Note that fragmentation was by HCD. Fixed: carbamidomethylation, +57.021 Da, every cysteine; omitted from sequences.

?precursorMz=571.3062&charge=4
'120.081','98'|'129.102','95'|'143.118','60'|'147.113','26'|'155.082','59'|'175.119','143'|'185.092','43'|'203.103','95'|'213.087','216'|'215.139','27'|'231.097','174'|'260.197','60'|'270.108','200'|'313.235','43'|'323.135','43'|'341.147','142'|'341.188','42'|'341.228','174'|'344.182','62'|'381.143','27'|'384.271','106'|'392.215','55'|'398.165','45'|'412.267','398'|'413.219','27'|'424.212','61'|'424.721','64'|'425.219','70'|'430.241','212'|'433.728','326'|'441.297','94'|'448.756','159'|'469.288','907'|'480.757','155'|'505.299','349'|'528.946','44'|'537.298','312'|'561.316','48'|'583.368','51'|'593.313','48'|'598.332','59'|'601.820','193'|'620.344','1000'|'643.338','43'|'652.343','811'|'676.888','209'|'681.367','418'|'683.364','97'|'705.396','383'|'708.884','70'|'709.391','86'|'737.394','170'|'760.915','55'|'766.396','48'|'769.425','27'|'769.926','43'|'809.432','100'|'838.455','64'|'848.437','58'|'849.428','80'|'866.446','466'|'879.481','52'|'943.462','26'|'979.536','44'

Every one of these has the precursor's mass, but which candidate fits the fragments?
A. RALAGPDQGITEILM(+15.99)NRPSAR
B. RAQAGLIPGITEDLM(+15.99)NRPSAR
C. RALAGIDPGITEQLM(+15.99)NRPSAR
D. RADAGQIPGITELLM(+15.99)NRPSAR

Selected: A, RALAGPDQGITEILM(+15.99)NRPSAR.

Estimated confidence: secure
Labelled peaks:
  620.344 y11-CH4SO++
  469.288 b5
  652.343 y11++
  866.446 b9
  681.367 b7
  412.267 b4
  705.396 y13-CH4SO++
  505.299 y9-CH4SO++
  433.728 b9++
  537.298 y9++
  213.087 internal PD
  430.241 y4
  676.888 y12-CH4SO++
  270.108 internal GPD
  601.820 y10++
  341.228 b3
  231.097 internal TE
  737.394 y13++
  448.756 y8-CH4SO++
  480.757 y8++
  175.119 y1
  341.147 internal PDQ
  384.271 a4
  809.432 b8
  683.364 y6-NH3
  203.103 internal TE-CO
  441.297 a5
  709.391 b14-H2O++
  849.428 b9-NH3
  425.219 b9-NH3++
  708.884 y12++
  838.455 a9
  424.721 b9-H2O++
  344.182 internal ITE
  424.212 y7++
  155.082 internal GP
  848.437 b9-H2O
  392.215 y7-CH4SO++
  398.165 internal GPDQ
  979.536 b10
  185.092 internal PS
  313.235 a3
  643.338 y11-H2O++
  341.188 b7++
  413.219 y4-NH3
  215.139 internal IT